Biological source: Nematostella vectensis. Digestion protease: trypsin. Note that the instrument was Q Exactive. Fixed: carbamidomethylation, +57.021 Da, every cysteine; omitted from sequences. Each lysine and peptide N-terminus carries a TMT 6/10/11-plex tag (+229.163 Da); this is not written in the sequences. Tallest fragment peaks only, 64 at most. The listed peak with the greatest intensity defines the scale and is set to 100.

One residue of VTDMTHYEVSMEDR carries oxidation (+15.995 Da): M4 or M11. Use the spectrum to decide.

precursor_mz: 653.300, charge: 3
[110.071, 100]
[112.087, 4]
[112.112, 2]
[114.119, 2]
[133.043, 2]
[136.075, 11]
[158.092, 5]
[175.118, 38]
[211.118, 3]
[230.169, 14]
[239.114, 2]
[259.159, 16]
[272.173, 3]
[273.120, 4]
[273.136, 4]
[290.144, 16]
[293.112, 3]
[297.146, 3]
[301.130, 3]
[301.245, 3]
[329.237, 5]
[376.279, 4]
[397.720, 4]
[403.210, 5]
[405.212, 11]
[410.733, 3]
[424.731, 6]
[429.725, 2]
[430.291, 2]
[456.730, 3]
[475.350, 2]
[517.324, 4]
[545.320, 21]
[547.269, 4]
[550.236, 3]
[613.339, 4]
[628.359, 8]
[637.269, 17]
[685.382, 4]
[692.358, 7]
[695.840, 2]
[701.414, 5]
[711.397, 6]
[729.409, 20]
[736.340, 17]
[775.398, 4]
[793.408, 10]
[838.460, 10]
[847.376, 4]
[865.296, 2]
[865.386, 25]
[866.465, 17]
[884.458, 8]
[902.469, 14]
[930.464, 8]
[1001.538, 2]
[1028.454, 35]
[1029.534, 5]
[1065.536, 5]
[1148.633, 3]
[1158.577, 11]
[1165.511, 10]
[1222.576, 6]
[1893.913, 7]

Modification at M4 explains y5 at 637.269, y7 at 865.386 and y8 at 1028.454; modification at M11 does not. The peptide is VTDM(ox)THYEVSMEDR, with the modification on M4.

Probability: 0.99
What each peak is:
110.071	immonium H
112.087	immonium R-NH3
136.075	immonium Y
158.092	y1-NH3
175.118	y1
239.114	int. TH
273.120	y2-NH3
301.245	a1
430.291	b2
456.730	b6-H2O^2+
517.324	a3
545.320	b3
547.269	b7^2+
550.236	y4
628.359	b4-CH4SO
637.269	y5
692.358	b4
695.840	b10-H2O^2+
729.409	b5-CH4SO
736.340	y6
775.398	b5-H2O
793.408	b5
847.376	y7-H2O
865.386	y7
866.465	b6-CH4SO
902.469	a6
930.464	b6
1028.454	y8
1029.534	b7-CH4SO
1158.577	b8-CH4SO
1165.511	y9
1222.576	b8